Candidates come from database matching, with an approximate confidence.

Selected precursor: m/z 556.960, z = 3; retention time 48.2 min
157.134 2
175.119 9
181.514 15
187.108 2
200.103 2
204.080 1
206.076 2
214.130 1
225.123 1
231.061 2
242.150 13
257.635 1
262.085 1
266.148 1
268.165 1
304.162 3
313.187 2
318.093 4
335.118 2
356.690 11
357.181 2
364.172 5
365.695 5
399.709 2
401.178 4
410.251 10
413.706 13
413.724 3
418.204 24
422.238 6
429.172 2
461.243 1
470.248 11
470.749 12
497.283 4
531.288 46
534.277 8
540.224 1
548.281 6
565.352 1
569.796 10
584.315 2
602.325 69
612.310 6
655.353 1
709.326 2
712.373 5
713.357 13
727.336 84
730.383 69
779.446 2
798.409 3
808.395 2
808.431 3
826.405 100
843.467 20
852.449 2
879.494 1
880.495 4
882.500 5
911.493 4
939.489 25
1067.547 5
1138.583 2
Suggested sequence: RGPVSDDVLQAINER (very strong)
Matched intensity: 92%
Bond coverage: 12 of 14
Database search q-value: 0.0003
Protein: Uncharacterized protein (CHLRE_09g395769v5, A0A2K3DEL0)
Position in protein: 20-34
Organism: Chlamydomonas reinhardtii
Measured neutral mass: 1667.858 Da
Assignments: 826.405 b_8, 727.336 b_7, 730.383 y_6, 602.325 y_5, 531.288 y_4, 939.489 b_9, 418.204 y_3, 843.467 y_7, 713.357 y_6-NH3, 242.150 int. LQ, 413.706 b_8++, 470.749 b_9++ 13C, 470.248 b_9++, 356.690 y_6-H2O++, 410.251 b_4, 569.796 b_11++, 175.119 y_1, 534.277 b_10++, 612.310 b_6, 422.238 y_7++, 365.695 y_6++, 364.172 b_7++, 712.373 y_6-H2O, 1067.547 b_10, 911.493 a_9, 318.093 int. SDD, 497.283 b_5, 401.178 y_3-NH3, 304.162 y_2, 798.409 a_8, 413.724 y_7-NH3++, 1138.583 b_11, 313.187 int. LQA, 231.061 int. DD, 709.326 b_7-H2O, 187.108 int. VS, 357.181 y_6-NH3++, 200.103 int. QA, 808.395 b_8-H2O, 584.315 y_5-H2O, 461.243 b_9-H2O++, 266.148 y_4++, 214.130 b_2, 257.635 y_4-NH3++

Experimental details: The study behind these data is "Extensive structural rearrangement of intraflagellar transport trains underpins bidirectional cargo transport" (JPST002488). The sample was prepared from Chlamydomonas reinhardtii. Sample details: strain: CC-4422 (dhc1b-3, mt+); genotype: dhc1b-3 temperature-sensitive dynein-2 heavy chain mutant; material: cilia; treatment: 34 °C for 10 hours, in situ DSSO cross-linking; medium: Tris-acetate-phosphate (TAP); extract: DSSO cross-linked peptides, size exclusion chromatography fraction; fraction: SEC B12. The sample was digested using trypsin. MS used: Orbitrap Eclipse.